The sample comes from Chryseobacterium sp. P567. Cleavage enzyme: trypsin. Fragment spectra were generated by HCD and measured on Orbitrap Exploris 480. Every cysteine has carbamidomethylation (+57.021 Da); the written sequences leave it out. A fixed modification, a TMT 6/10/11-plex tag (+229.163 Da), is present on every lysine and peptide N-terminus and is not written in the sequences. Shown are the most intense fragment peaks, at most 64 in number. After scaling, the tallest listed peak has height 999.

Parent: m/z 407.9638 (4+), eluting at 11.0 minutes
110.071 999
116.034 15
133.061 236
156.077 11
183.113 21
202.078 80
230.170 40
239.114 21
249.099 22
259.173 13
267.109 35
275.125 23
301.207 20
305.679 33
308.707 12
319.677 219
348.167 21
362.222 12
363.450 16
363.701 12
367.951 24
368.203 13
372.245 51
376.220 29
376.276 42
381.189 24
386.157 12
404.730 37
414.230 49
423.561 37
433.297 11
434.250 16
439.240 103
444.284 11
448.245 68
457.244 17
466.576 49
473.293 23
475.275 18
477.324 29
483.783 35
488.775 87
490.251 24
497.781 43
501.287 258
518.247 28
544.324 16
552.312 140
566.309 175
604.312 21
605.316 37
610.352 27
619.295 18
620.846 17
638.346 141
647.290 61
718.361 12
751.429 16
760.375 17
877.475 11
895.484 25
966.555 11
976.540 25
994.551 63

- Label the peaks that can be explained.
  133.06 (y(1)+) | 301.21 (b(1)+) | 372.25 (b(2)+) | 501.29 (b(3)+) | 638.35 (b(4)+) | 319.68 (b(4)++) | 751.43 (b(5)+) | 376.22 (b(5)++) | 404.73 (b(6)++) | 895.48 (b(7)+) | 448.25 (b(7)++) | 994.55 (b(8)+) | 497.78 (b(8)++) | 566.31 (b(9)++) | 423.56 (b(10)+++) | 466.58 (b(11)+++) | 116.03 (y(1)-NH3+) | 877.48 (b(7)-H2O+) | 439.24 (b(7)-H2O++) | 976.54 (b(8)-H2O+) | 488.78 (b(8)-H2O++) | 473.29 (a(3)+) | 610.35 (a(4)+) | 966.56 (a(8)+) | 239.11 (int. EH-CO) | 249.10 (int. EH-H2O) | 267.11 (int. EH) | 275.13 (int. HH) | 381.19 (int. GSVH) | 110.07 (imm H) | 230.17 (cleaved tag)

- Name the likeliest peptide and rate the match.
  {"AAEHIGSVHHEVN": 0.99}